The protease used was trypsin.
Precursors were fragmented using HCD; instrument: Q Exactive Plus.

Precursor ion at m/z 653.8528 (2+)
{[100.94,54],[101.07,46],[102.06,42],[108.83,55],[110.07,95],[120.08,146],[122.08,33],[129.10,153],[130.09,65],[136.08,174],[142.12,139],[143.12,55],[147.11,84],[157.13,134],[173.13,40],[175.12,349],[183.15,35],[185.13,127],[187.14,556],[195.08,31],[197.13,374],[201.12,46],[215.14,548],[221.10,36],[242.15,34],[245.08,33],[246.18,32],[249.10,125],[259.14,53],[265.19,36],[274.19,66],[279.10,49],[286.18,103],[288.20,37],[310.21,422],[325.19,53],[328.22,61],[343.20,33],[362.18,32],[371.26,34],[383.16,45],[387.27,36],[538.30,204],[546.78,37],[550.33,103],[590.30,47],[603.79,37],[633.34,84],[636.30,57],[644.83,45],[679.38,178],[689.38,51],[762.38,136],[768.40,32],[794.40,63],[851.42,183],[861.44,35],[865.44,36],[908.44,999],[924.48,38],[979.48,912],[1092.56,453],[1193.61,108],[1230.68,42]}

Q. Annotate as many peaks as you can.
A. y1 (175.12), y2 (274.19), y3 (387.27), y4 (550.33), y5 (679.38), y6 (794.40), y7 (851.42), y8 (908.44), y9 (979.48), y10 (1092.56), y10++ (546.78), y11 (1193.61), b2 (215.14), b3 (328.22), b2-H2O (197.13), b3-H2O (310.21), a2 (187.14), LA-CO internal (157.13), LA internal (185.13), LAG internal (242.15), DE internal (245.08), TLA internal (286.18), TLAG internal (343.20), imm. E (102.06), imm. Y (136.08)

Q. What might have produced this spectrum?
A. ITLAGGDEYIVR - very high, 99%

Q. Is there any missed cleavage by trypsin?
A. The peptide contains none.